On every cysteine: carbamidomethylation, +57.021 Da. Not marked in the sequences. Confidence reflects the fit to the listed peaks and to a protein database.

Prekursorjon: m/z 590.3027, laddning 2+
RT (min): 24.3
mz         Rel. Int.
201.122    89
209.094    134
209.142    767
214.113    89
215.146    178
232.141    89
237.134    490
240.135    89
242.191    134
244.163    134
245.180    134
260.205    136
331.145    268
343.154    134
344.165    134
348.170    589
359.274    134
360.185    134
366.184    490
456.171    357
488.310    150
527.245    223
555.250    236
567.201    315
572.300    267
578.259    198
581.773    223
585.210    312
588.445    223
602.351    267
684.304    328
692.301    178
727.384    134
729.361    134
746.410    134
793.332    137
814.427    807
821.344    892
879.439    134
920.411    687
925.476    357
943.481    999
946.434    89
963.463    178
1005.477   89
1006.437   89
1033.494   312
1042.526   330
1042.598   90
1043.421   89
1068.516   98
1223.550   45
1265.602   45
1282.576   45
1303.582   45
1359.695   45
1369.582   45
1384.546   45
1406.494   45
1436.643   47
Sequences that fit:
  HVEPDNEVIK (confidence 0.99)
PTMs: none
Bonds covered: 8 of 9
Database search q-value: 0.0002
Precursor neutral mass: 1178.591 Da
Explained peaks:
209.142 → a2
237.134 → b2
348.170 → b3-18
366.184 → b3
456.171 → internal-EPDN
488.310 → y4
578.259 → b5
602.351 → y5
692.301 → b6
814.427 → y7
821.344 → b7
920.411 → b8
925.476 → y8-18
943.481 → y8
1033.494 → b9
1042.526 → y9

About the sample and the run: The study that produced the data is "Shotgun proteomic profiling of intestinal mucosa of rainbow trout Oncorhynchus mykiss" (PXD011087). Species: Oncorhynchus mykiss. Sample conditions: material: posterior intestinal mucosa; treatment: Yersinia ruckeri biotype 2 (A7959-11) bath exposure; time: 3 days post exposure; extract: FASP tryptic digest. Proteolytic enzyme: trypsin. The mass spectrometer used for acquisition was TripleTOF 5600.